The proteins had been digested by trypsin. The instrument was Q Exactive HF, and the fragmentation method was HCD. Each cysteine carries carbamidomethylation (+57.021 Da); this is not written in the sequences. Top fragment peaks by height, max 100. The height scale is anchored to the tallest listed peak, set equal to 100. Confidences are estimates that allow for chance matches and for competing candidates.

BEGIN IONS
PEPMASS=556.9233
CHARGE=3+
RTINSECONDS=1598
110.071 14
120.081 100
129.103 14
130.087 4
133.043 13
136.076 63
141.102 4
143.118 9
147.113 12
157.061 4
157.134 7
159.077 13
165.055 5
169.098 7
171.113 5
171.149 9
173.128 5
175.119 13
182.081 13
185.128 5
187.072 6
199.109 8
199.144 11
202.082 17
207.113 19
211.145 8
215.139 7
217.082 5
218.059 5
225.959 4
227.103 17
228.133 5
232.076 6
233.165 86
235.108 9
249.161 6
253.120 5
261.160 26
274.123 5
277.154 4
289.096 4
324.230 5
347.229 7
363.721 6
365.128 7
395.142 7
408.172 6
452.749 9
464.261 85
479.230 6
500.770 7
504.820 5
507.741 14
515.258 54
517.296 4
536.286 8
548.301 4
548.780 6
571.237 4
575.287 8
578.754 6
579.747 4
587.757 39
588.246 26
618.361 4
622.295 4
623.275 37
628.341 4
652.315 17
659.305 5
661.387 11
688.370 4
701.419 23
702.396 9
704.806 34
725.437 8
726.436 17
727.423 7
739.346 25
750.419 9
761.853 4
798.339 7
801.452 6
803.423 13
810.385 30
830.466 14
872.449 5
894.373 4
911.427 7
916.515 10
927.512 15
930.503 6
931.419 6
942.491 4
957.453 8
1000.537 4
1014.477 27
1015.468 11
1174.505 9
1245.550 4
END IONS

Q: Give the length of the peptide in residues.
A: Residue count: 14.

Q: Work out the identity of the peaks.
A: 175.119 -> y1 +R, 515.258 -> y4 +PNE, 652.315 -> y5 +H, 739.346 -> y6 +S, 810.385 -> y7 +A, 957.453 -> y8 +F, 479.230 -> y8 2+, 1014.477 -> y9 +G, 507.741 -> y9 2+, 1174.505 -> y10 +C, 587.757 -> y10 2+, 1245.550 -> y11 +A, 623.275 -> y11 2+, 704.806 -> y12 2+ +Y, 261.160 -> b2 +FL, 578.754 -> y10-H2O 2+, 233.165 -> a2, 159.077 -> internal AS, 207.113 -> internal YA-CO, 218.059 -> internal CG, 232.076 -> internal AC, 235.108 -> internal YA, 249.161 -> internal LY-CO, 277.154 -> internal LY, 289.096 -> internal ACG, 365.128 -> internal CGF, 110.071 -> Imm-H, 120.081 -> Imm-F, 133.043 -> Imm-C(cam), 136.076 -> Imm-Y

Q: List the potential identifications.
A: FLYACGFASHPNER
Certainty: firm, 99%

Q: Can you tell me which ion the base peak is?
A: The identity of the m/z 120.081 peak is Imm-F: the immonium ion of phenylalanine.

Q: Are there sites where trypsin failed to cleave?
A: Zero missed sites.

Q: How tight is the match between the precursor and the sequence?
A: Taking 556.9244 as the calculated m/z, the error equals -2.0 ppm.